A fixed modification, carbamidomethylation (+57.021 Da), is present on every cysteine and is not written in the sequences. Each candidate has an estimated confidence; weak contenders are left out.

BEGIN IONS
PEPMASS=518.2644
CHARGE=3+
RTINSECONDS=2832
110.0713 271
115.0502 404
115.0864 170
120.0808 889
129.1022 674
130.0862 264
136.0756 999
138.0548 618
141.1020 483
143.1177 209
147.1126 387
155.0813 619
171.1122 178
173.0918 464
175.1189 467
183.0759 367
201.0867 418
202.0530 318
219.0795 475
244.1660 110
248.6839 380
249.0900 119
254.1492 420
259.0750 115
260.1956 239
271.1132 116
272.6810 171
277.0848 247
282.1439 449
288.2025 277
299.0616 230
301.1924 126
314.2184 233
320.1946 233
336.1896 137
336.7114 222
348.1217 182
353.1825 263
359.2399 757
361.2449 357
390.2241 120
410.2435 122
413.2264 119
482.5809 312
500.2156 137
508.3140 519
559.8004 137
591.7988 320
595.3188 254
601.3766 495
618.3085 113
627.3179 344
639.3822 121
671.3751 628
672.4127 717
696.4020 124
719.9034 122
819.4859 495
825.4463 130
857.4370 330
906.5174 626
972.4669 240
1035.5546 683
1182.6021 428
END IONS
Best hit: EAVAM[Oxidation]ESFAK[GG]ALR, 99%
Modified residues: oxidation on M5 and a diglycine remnant of ubiquitin on K10
Chemical formula: C66H109N19O22S
Calculated mass: 1551.7715 Da
Error: -0.1 ppm
Explained intensity: 51%
Bond coverage: 11 of 12
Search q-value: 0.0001
Source protein: T-complex protein 1 subunit beta (Cct2, P80314)
Protein's organism: Mus musculus
Labelled peaks: {"175.1189": "y1", "288.2025": "y2", "359.2399": "y3", "601.3766": "y4", "301.1924": "y4++", "672.4127": "y5", "336.7114": "y5++", "819.4859": "y6", "410.2435": "y6++", "906.5174": "y7", "1035.5546": "y8", "1182.6021": "y9", "591.7988": "y9++", "627.3179": "y10++", "201.0867": "b2", "559.8004": "y9-CH4SO++", "595.3188": "y10-CH4SO++", "618.3085": "y10-H2O++", "183.0759": "b2-H2O", "282.1439": "b3-H2O", "353.1825": "b4-H2O", "500.2156": "b5-H2O", "173.0918": "a2", "143.1177": "internal AV-CO", "171.1122": "internal AV", "219.0795": "internal AM[Oxidation]", "249.0900": "internal M[Oxidation]E-CO", "259.0750": "internal M[Oxidation]E-H2O", "277.0848": "internal M[Oxidation]E", "348.1217": "internal AM[Oxidation]E", "120.0808": "imm(F)"}

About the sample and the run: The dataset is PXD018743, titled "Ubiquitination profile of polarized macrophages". The sample comes from Mus musculus. Peptides were generated by digestion with trypsin. These are HCD spectra acquired on Q Exactive.